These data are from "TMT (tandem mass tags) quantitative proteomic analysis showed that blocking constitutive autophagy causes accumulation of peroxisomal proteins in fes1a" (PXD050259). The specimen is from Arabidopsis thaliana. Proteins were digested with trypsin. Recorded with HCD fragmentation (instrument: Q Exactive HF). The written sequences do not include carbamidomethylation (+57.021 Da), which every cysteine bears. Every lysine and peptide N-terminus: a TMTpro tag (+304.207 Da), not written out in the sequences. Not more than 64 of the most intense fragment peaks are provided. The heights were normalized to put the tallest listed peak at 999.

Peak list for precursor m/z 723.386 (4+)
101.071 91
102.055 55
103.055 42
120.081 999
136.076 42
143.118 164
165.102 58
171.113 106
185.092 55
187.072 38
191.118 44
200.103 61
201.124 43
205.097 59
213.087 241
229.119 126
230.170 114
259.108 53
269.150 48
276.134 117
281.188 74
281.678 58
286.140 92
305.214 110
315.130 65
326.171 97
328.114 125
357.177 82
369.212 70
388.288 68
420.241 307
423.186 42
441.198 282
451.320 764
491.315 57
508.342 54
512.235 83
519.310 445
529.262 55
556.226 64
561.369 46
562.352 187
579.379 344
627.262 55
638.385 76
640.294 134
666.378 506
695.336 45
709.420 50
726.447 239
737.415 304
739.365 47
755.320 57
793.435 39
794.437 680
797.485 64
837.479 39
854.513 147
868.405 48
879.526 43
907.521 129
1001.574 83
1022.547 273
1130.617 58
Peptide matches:
1. DVFAGIDPDLDAQVEFGAFQK - 99%
Mods: only the fixed ones | Elemental formula: C120[13C]14H202N26[15N]4O40 | Calculated mass: 2889.5046 Da | Bonds covered: 14 of 20 | Protein: Photosystem II CP47 reaction center protein (psbB, P56777) | Residues: 477-497 | Neutral mass: 2889.515 Da
Marked peaks: 101.071 [imm Q], 102.055 [imm E], 120.081 [imm F], 143.118 [int GI-CO], 171.113 [int GI], 185.092 [int DP-CO], 187.072 [int DA], 200.103 [int AQ], 201.124 [int ID-CO], 205.097 [int FG], 213.087 [int DP], 229.119 [int ID], 276.134 [int FQ], 281.678 [y2-NH3^2], 286.140 [int GID], 305.214 [tag ion], 315.130 [int DAQ], 326.171 [int IDP], 328.114 [int DPD], 357.177 [int QVE], 420.241 [b1], 441.198 [int IDPD], 451.320 [y1], 491.315 [a2], 512.235 [int PDLDA], 519.310 [b2], 561.369 [y2-H2O], 562.352 [y2-NH3], 579.379 [y2], 638.385 [a3], 640.294 [int PDLDAQ], 666.378 [b3], 709.420 [y3-NH3], 726.447 [y3], 737.415 [b4], 794.437 [b5], 797.485 [y4], 837.479 [y5-NH3], 854.513 [y5], 879.526 [a6], 907.521 [b6], 1001.574 [y6], 1022.547 [b7], 1130.617 [y7]